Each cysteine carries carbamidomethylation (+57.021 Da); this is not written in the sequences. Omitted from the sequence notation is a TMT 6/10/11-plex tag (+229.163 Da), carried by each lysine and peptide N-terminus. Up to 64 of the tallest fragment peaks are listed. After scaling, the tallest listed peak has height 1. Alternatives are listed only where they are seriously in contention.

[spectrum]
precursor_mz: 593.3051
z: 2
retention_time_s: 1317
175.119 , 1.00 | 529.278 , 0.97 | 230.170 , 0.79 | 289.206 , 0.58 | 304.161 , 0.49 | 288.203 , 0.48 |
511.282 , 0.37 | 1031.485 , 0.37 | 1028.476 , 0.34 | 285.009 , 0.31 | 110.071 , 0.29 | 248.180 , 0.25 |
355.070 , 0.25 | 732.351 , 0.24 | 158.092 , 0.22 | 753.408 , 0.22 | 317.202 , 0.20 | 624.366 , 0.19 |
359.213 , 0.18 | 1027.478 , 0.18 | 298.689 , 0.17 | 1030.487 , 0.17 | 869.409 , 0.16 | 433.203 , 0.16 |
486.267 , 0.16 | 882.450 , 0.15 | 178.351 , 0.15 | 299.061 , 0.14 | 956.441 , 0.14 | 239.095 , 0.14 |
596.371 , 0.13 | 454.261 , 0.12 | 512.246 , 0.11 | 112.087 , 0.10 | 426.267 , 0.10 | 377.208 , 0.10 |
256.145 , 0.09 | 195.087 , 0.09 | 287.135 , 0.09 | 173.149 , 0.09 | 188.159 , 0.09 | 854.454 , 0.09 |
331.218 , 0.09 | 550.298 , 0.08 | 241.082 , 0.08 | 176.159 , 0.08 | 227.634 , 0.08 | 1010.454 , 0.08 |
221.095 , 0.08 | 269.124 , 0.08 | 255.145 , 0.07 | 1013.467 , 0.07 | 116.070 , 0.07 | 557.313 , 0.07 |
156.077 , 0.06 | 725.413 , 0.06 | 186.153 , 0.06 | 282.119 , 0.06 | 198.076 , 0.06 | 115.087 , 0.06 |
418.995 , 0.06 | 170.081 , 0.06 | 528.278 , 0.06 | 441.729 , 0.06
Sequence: SHGIEEER
Est. probability: 0.99
Alternatives: nothing close
Bonds covered: 7 of 7
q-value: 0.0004
Source protein: Rho guanine nucleotide exchange factor 2 (ARHGEF2, Q92974)
Residues the ladder does not order: none
Peak assignments: immonium H (110.07) | immonium R-NH3 (112.09) | y1-NH3 (158.09) | y1 (175.12) | tag ion (230.17) | y2-NH3 (287.14) | a1 (289.21) | y2 (304.16) | b1 (317.20) | b5++ (377.21) | a2 (426.27) | y3 (433.20) | b6++ (441.73) | b2 (454.26) | b3 (511.28) | a4 (596.37) | b4 (624.37) | a5 (725.41) | y6 (732.35) | b5 (753.41) | a6 (854.45) | y7 (869.41) | b6 (882.45)

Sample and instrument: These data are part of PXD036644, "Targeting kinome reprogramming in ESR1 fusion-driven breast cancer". The study covers Homo sapiens and Mus musculus. Sample conditions: material: patient-derived xenograft tumor; clinical group: ER-positive breast cancer; fraction: 04. The proteins had been digested by trypsin. Peptides were fragmented with HCD and the spectra were recorded on LTQ Orbitrap.